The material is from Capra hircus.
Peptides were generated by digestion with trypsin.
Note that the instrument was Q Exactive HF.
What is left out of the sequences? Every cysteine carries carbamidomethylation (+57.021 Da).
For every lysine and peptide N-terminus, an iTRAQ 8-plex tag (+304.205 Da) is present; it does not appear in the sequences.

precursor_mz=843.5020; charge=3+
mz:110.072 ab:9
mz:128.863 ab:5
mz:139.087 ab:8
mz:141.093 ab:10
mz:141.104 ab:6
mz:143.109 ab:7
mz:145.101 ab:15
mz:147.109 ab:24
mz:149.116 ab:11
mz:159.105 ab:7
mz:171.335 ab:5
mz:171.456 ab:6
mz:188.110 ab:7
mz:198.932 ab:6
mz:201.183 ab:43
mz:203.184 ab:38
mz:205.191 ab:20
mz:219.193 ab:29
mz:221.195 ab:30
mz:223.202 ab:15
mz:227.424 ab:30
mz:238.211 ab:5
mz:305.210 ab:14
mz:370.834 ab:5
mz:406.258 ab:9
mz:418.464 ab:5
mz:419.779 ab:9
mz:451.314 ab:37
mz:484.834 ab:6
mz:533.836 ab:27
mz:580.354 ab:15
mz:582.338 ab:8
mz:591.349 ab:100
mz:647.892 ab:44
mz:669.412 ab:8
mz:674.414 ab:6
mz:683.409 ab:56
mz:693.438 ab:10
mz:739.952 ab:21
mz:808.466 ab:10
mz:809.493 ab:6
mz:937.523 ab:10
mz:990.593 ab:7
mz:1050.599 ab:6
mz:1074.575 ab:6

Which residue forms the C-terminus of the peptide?
It is lysine (K).

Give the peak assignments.
451.31 (y1 +K); 580.35 (y2 +E); 693.44 (y3 +L); 808.47 (y4 +D); 937.52 (y5 +E); 1050.60 (y6 +L); 582.34 (y7^2 +L); 406.26 (b1 +T); 419.78 (b2^2 +K); 533.84 (b4^2 +LD); 591.35 (b5^2 +D); 647.89 (b6^2 +L); 683.41 (b7^2 +A); 739.95 (b8^2 +L); 305.21 (whole tag)

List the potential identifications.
{"TKLDDLALLEDLEK": "99%"}

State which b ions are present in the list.
b1, b2, b4, b5, b6, b7 and b8.

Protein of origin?
Serine/threonine-protein kinase PRP4 homolog (A0A8C2SHH3), residues 206 to 219; the same sequence is also encoded elsewhere (other genes: 7).